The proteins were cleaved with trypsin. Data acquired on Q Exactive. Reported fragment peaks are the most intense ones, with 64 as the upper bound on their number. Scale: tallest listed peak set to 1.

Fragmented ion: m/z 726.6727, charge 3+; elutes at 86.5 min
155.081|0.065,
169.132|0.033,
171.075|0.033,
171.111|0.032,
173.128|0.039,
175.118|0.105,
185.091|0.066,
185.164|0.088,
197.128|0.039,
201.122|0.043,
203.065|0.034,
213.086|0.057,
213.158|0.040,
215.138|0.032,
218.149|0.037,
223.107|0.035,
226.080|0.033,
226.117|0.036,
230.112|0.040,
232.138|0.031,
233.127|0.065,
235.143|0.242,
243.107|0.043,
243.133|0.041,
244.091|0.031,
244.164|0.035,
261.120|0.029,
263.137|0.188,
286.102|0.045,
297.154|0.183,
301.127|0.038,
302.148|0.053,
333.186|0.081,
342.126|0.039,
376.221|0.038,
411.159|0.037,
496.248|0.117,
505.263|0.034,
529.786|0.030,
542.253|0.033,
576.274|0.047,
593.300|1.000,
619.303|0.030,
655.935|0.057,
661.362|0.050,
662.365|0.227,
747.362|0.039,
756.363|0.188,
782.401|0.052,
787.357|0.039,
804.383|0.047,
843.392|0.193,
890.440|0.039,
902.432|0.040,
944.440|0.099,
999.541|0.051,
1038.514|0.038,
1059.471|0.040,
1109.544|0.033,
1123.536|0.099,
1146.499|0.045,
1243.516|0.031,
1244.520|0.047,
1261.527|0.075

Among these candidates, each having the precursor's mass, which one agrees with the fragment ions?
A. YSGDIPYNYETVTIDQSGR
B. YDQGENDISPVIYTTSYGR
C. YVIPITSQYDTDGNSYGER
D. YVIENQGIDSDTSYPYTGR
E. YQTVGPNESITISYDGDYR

D. Matched fragment ions of the b and y series: 2 for A, 2 for B, 3 for C, 18 for D and 1 for E.

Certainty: 99%
Interpreted peaks: 593.300 [y5]; 235.143 [a2]; 843.392 [y7]; 263.137 [b2]; 756.363 [y6]; 297.154 [y5(2+)]; 496.248 [y4]; 175.118 [y1]; 944.440 [y8]; 185.164 [int VI-28]; 333.186 [y3]; 1261.527 [y11]; 233.127 [int YP-28]; 804.383 [b7]; 1244.520 [y11-18 iso1]; 576.274 [y5-17]; 1146.499 [y10]; 243.107 [int NQ]; 243.133 [int IE]; 1059.471 [y9]; 213.158 [int VI]; 747.362 [b6]; 787.357 [b7-17]; 376.221 [b3]; 203.065 [int DS]; 505.263 [b4]; 226.080 [int EN-18]; 171.111 [int GI]; 215.138 [int IE-28]; 244.091 [int EN]; 232.138 [y2]; 1243.516 [y11-18]; 619.303 [b5]; 261.120 [int YP]